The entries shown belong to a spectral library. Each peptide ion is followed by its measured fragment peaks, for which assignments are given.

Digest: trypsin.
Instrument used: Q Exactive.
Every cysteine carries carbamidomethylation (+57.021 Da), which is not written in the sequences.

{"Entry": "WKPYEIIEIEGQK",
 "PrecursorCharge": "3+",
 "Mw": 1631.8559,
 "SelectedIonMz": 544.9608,
 "mz": [102.055,104.054,113.097,120.081,129.067,129.102,130.086,136.076,137.488,143.118,147.112,159.092,160.602,169.061,175.119,186.088,187.144,197.128,199.181,215.139,225.123,233.128,239.150,240.134,242.187,243.134,249.159,254.660,257.162,258.144,261.123,275.171,298.156,315.168,332.194,339.112,382.853,388.254,390.167,417.176,443.224,443.840,461.235,503.249,574.320,685.347,703.362,704.352,761.392,804.432,816.446,817.433,874.472,1329.196],
 "h": [320,51,47,498,57,1000,120,299,51,105,324,610,49,71,52,117,391,90,61,313,62,278,56,121,62,321,104,52,171,277,331,119,88,55,457,269,65,58,625,90,122,177,125,157,154,112,336,124,121,173,102,89,102,100],
 "ann": ["Imm-E","","","","","y1-H2O","y1-NH3","Imm-Y","","","y1","Imm-W","","","","","","","","","","","","","","","","","y2-H2O","y2-NH3","","y2","b2-NH3","y3-NH3","y3","","","","internal PYE","","y4-H2O","","y4","internal PYEI","y5","y6-H2O","y6","b5","","","y7","b6","",""]}
Chance of being right: 99%

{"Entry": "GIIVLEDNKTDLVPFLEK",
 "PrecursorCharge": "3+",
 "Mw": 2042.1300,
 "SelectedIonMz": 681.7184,
 "mz": [102.055,120.081,129.102,130.086,143.118,147.113,171.113,185.165,209.092,213.160,215.139,217.082,217.133,226.119,229.118,233.164,239.176,240.135,243.136,245.129,258.144,261.159,270.182,276.155,284.197,323.134,330.165,341.146,355.270,358.165,358.212,383.266,389.239,429.234,434.168,452.179,459.263,487.257,505.268,536.308,557.332,583.270,615.346,633.361,671.370,701.345,732.433,816.372,845.517,846.509,897.426,915.440,929.455,960.541,1011.500,1028.518,1061.586,1127.584,1190.676,1198.619,1272.643,1530.782,1660.879,1661.882],
 "h": [21,37,315,104,724,181,292,402,31,226,71,19,197,107,21,23,107,49,95,390,174,29,18,171,437,48,52,21,26,51,184,86,213,26,36,31,23,154,22,91,26,22,43,1000,28,37,102,84,41,25,49,87,32,99,23,132,145,36,16,36,17,21,26,51],
 "ann": ["Imm-E","Imm-F","y1-H2O","y1-NH3","a2","y1","b2","internal IV-CO","","internal IV","internal LE-CO","internal TD","internal PF-CO","","internal DL","internal FL-CO","","","internal LE","internal PF","y2-H2O","internal FL","","y2","b3","","internal TDL","","a4","","internal PFL","b4","y3","internal TDLV","","","","internal PFLE","","y4","","","y5-H2O","y5","","","y6","","y7","","","","","y8","","","y9","","","","","y13-NH3","y14","y14 M+1"]}
Chance of being right: 99%

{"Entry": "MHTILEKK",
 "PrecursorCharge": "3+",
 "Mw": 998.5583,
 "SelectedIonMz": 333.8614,
 "mz": [101.071,101.108,102.056,104.054,110.072,120.081,124.015,127.087,129.103,130.087,136.076,139.087,147.113,148.087,158.964,166.061,167.093,169.134,175.119,187.108,187.145,193.110,195.088,195.115,207.113,215.139,219.120,221.104,222.124,228.126,233.636,238.155,239.114,239.932,240.135,241.113,243.134,249.099,252.080,256.145,257.197,258.145,258.179,269.107,275.209,276.155,283.174,290.159,306.192,316.178,322.151,326.129,331.188,336.201,346.208,352.143,352.197,370.154,386.241,390.198,404.251,443.111,517.335,935.820],
 "h": [22,34,73,193,555,46,21,315,1000,319,150,19,279,16,37,58,22,39,50,18,128,21,65,18,61,52,18,50,34,38,37,33,161,22,238,21,19,23,53,16,24,102,21,345,153,43,23,18,39,24,18,25,27,16,27,161,57,224,156,24,44,22,56,17],
 "ann": ["","Imm-K","Imm-E","Imm-M","Imm-H","","","","y1-H2O","y1-NH3","","","y1","","","","","","","","internal TI-CO","","","","","internal TI","","internal HT-H2O","","","","","internal HT","","internal EK-H2O","a2","internal LE","","","","y2-H2O","internal EK","y2-NH3","b2","y2","","","","","","","","","","","b3-H2O","internal HTI","b3","y3-H2O","","y3","","y4",""]}
Chance of being right: 99%

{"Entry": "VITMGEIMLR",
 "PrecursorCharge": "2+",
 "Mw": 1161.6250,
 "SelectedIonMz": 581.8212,
 "mz": [101.071,102.056,104.054,116.071,120.081,129.103,130.087,136.076,147.113,157.098,158.091,175.120,185.165,187.072,187.145,197.129,205.101,213.160,215.085,215.140,217.137,223.167,229.166,233.096,243.135,245.133,246.182,259.123,271.178,285.229,288.204,290.118,296.198,300.156,314.209,317.176,318.113,401.152,402.218,403.208,419.159,419.244,431.196,451.232,514.235,532.246,532.326,570.265,579.363,661.373,683.334,718.394,720.391,799.309,849.437,898.381,906.459,932.475,950.481,960.467,1063.558,1122.504,1140.503,1235.583],
 "h": [40,24,40,23,64,162,143,44,177,187,30,248,857,35,163,67,159,279,21,161,46,21,21,66,45,54,96,51,82,23,37,32,78,95,75,112,51,27,66,27,84,71,39,25,28,31,208,24,67,64,25,577,28,21,312,29,103,23,1000,43,52,89,52,43],
 "ann": ["","Imm-E","Imm-M","","","","","","","","y1-NH3","y1","a2","internal GE","internal IT-CO","internal IT-H2O","internal TM-CO","b2","internal TM-H2O","internal IT","internal IM-CO","","","internal TM","internal EI","internal IM","","","y2-NH3","","y2","internal TMG","b3-H2O","internal GEI","b3","","internal MGE","","y3-NH3","","internal TMGE","y3","internal MGEI","","","","y4","","","y5","","y6","","","y7","","","y8-H2O","y8","","y9","","",""]}
Chance of being right: 99%